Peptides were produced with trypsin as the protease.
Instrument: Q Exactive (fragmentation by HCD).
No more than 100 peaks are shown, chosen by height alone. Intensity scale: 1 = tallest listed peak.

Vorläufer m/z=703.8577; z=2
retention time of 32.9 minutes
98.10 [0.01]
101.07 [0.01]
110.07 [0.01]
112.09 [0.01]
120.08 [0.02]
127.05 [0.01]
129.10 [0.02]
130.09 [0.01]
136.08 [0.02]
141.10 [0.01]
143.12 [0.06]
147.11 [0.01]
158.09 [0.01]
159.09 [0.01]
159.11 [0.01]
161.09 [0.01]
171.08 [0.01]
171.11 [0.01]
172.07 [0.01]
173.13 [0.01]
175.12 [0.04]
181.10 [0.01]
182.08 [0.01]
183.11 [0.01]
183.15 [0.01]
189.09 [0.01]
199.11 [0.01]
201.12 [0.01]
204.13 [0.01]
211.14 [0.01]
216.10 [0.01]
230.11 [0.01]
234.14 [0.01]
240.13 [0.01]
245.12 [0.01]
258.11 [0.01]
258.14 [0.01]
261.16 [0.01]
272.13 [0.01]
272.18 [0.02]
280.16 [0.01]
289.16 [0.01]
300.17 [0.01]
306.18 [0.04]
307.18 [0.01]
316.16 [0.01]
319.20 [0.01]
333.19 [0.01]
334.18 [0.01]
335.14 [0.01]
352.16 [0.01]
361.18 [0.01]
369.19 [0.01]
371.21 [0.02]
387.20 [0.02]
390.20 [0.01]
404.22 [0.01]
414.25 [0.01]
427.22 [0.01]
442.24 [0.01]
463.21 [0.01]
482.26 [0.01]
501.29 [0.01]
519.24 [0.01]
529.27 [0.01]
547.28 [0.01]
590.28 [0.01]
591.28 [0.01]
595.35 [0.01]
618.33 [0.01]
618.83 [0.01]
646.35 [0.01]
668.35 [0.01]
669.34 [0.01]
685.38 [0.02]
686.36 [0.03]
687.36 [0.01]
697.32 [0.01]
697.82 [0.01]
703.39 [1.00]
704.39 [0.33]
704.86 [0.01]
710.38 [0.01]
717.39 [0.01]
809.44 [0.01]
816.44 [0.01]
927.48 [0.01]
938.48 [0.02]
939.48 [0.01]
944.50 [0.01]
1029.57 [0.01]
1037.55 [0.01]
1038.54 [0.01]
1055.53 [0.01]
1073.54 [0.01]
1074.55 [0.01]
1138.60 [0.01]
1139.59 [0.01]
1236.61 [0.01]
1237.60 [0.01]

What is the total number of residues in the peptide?
Residues: 11.

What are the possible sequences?
[Carbamidomethyl]-LYEQILAENEK (confidence 0.85)

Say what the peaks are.
immonium Q = 101.07 | y1-H2O = 129.10 | y1-NH3 = 130.09 | immonium Y = 136.08 | a1 = 143.12 | y1 = 147.11 | b1 = 171.11 | y2-H2O = 258.14 | a2 = 306.18 | a2 M+1 = 307.18 | b2-H2O = 316.16 | b2 = 334.18 | y3 = 390.20 | b3 = 463.21 | y4 = 519.24 | y5 = 590.28 | y5 M+1 = 591.28 | y7 = 816.44 | y8-NH3 = 927.48 | y8 = 944.50 | y9-H2O = 1055.53 | y9 = 1073.54 | y10 = 1236.61
Probable second peptide in the scan: GNPTVEVDLYTAK, charge 2, m/z 703.86; its peaks: b2 = 172.07 | y3 = 319.20 | y4 = 482.26 | y5 = 595.35 | y7 = 809.44 | y8 = 938.48 | y9 = 1037.55 | y10 = 1138.60